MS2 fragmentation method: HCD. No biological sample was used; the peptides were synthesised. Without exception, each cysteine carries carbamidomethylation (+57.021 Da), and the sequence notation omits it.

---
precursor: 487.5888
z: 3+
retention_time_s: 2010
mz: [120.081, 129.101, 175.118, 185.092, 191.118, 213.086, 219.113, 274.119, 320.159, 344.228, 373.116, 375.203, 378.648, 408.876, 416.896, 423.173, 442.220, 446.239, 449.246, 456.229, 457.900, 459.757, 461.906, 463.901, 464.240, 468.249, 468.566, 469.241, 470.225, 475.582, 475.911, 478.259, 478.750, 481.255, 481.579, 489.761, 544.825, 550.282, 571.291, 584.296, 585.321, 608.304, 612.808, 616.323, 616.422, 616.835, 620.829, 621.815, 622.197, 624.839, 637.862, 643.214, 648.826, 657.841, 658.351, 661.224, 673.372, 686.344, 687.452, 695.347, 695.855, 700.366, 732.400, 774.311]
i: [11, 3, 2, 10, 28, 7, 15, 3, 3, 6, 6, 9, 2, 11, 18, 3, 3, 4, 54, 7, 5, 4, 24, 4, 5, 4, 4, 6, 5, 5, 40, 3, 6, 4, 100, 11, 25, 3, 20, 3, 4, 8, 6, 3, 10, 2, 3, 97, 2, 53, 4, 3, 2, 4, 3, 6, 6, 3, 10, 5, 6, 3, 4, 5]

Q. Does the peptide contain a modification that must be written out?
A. The answer is no.

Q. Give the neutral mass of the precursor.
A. Computed: 1459.745 Da. Method: (m/z − 1.00728) × 3.

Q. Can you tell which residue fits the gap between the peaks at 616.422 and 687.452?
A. Difference 71.030, in line with alanine (A) (residue mass 71.037).

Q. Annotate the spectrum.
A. y5 at 616.42; y6 +A at 687.45; y6++ at 344.23; y10++ at 544.83; y11++ +C at 624.84; y11+++ at 416.90; y12++ +P at 673.37; y12+++ at 449.25; b2 +DP at 213.09; b3 +C at 373.12; b6 +NSS at 661.22; b7 +L at 774.31; y1-H2O at 129.10; y11-NH3++ at 616.32; b6-H2O at 643.21; b12-H2O++ at 648.83; a2 at 185.09; p-H2O+++ at 481.58

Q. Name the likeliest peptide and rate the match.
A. DPCNSSLASLRLK (prob. 98%)